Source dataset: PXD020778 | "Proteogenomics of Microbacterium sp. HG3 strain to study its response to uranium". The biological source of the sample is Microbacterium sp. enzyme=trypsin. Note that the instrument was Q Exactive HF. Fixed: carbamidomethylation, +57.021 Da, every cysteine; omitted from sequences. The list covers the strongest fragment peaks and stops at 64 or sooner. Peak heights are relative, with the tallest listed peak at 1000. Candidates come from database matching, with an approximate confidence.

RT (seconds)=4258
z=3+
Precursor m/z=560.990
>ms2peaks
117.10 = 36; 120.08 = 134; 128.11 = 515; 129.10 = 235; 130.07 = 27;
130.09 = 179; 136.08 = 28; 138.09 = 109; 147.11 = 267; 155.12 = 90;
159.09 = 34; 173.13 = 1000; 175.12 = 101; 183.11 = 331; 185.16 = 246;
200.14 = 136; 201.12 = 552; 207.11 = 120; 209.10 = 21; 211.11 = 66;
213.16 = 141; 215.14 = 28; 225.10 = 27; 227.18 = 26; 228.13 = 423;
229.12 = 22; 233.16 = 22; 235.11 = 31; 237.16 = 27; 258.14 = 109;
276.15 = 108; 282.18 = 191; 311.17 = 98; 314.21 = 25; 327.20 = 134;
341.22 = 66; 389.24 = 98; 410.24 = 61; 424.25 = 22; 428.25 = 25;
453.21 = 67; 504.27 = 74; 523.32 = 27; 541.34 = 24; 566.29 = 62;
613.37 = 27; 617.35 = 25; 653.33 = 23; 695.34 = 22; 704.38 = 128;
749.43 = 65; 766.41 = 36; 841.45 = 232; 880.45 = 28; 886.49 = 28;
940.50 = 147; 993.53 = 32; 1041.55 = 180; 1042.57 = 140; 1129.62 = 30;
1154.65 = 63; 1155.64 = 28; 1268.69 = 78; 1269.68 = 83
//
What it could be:
  VTVLNLTVHSIDIEK: 99%
Calculated monoisotopic mass: 1679.9458 Da
Share of listed intensity explained: 71%
Bonds covered: 12 of 14
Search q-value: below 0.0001
Assignments: 173.13 [a2]; 201.12 [b2]; 228.13 [internal-LN]; 183.11 [b2-H2O]; 147.11 [y1]; 185.16 [internal-VL-CO]; 129.10 [y1-H2O]; 841.45 [y7]; 282.18 [b3-H2O]; 1041.55 [y9]; 130.09 [y1-NH3]; 940.50 [y8]; 213.16 [internal-VL]; 200.14 [internal-LN-CO]; 327.20 [internal-VLN]; 704.38 [y6]; 258.14 [y2-H2O]; 276.15 [y2]; 389.24 [y3]; 1268.69 [y11]; 504.27 [y4]; 453.21 [internal-HSID]; 341.22 [internal-LNL]; 1154.65 [y10]; 215.14 [internal-LT]; 225.10 [internal-HS]; 617.35 [y5]; 314.21 [internal-TVL]; 428.25 [internal-TVLN]; 229.12 [internal-ID]